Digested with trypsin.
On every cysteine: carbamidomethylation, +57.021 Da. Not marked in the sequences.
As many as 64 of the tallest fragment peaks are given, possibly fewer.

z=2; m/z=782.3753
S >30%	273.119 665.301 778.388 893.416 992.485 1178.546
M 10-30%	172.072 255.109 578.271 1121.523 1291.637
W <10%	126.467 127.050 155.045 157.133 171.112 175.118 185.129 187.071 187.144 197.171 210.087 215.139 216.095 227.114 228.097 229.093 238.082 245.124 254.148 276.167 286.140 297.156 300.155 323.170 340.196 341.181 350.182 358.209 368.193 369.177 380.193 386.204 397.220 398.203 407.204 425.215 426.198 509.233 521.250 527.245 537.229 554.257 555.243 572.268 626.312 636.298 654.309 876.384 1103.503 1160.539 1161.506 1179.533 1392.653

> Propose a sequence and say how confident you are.
GNTLGEVDLSGNMTR
Reliability: 0.99

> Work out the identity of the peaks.
175.118 (y1), 276.167 (y2), 407.204 (y3), 521.250 (y4), 578.271 (y5), 665.301 (y6), 778.388 (y7), 893.416 (y8), 992.485 (y9), 1121.523 (y10), 1178.546 (y11), 1291.637 (y12), 172.072 (b2), 273.119 (b3), 386.204 (b4), 572.268 (b6), 876.384 (y8-NH3), 1103.503 (y10-H2O), 1160.539 (y11-H2O), 1161.506 (y11-NH3), 155.045 (b2-NH3), 255.109 (b3-H2O), 368.193 (b4-H2O), 369.177 (b4-NH3), 425.215 (b5-H2O), 426.198 (b5-NH3), 554.257 (b6-H2O), 555.243 (b6-NH3), 654.309 (b7-NH3), 245.124 (a3), 358.209 (a4), 171.112 (int. LG), 187.071 (int. GE), 187.144 (int. TL-CO), 215.139 (int. TL), 286.140 (int. GEV), 300.155 (int. LGE)

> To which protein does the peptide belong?
F-actin-capping protein subunit beta (SMACR_05175, A0A8S8ZTX3), residues 200 to 214.

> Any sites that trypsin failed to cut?
No site was missed.